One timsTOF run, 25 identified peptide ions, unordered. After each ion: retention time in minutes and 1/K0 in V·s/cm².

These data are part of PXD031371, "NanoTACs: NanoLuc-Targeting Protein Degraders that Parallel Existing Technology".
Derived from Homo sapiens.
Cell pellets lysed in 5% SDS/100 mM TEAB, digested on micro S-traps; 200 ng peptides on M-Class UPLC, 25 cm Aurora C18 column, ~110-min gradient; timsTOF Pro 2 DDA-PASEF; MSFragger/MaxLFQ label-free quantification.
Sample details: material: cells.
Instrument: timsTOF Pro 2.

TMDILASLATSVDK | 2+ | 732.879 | 100.7 min | 1.006
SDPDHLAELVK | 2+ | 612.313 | 56.7 min | 0.922
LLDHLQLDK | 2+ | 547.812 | 57.5 min | 0.883
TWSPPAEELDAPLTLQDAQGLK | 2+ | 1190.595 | 98.9 min | 1.256
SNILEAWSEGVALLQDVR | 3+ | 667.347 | 116.0 min | 0.916
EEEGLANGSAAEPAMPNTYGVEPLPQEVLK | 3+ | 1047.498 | 96.7 min | 1.055
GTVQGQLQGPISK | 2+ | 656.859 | 47.8 min | 0.925
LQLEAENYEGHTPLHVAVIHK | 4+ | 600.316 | 69.3 min | 0.857
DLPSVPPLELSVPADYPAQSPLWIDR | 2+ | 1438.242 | 112.3 min | 1.381
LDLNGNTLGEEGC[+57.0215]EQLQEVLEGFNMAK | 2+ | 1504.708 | 112.4 min | 1.371
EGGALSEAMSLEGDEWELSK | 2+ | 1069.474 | 99.7 min | 1.183
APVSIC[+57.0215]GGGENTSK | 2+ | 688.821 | 39.2 min | 0.935
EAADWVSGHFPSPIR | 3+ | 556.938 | 83.9 min | 0.799
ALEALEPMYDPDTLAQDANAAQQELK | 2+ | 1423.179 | 104.3 min | 1.360
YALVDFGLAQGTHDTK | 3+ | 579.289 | 79.4 min | 0.901
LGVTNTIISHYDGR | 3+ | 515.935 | 66.1 min | 0.815
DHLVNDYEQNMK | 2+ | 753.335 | 48.4 min | 0.996
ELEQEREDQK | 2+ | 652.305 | 11.5 min | 0.907
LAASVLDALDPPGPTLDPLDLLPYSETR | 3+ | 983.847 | 116.3 min | 1.017
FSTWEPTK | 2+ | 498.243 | 52.1 min | 0.815
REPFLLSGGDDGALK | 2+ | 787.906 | 70.1 min | 1.026
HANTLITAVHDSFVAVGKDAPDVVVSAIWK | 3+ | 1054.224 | 102.1 min | 1.121
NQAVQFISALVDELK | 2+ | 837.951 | 114.4 min | 1.075
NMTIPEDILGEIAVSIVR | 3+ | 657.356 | 118.0 min | 0.909
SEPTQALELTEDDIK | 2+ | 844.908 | 78.7 min | 1.014